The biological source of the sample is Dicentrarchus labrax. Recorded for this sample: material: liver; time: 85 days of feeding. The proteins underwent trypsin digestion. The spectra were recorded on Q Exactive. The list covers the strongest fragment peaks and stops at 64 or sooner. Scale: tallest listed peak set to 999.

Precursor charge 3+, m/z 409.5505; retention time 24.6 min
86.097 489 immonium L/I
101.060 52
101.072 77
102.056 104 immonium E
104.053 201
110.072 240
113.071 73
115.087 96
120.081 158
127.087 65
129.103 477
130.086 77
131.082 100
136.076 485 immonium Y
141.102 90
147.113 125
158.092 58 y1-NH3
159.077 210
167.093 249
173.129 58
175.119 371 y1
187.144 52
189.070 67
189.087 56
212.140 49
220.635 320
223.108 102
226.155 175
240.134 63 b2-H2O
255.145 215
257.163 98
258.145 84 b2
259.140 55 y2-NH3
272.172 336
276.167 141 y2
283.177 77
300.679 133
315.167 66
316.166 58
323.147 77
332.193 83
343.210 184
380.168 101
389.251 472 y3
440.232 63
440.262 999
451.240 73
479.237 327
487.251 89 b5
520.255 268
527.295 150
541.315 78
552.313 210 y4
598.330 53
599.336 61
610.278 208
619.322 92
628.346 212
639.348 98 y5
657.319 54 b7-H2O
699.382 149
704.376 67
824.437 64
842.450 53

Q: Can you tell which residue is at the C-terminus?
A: Arginine (R)

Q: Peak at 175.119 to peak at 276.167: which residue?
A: Taking the difference yields 101.048, in agreement with threonine (T), residue mass 101.048.

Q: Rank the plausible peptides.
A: KETGATSYLTR
Est. probability: 99%

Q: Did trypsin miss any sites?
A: 1 missed, following K1.

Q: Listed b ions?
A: b2 and b5.

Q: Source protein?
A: Tripeptidyl-peptidase 2 (tpp2, A0A8C4GJ14), residues 19 to 29.

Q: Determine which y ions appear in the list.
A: y1, y2, y3, y4 and y5.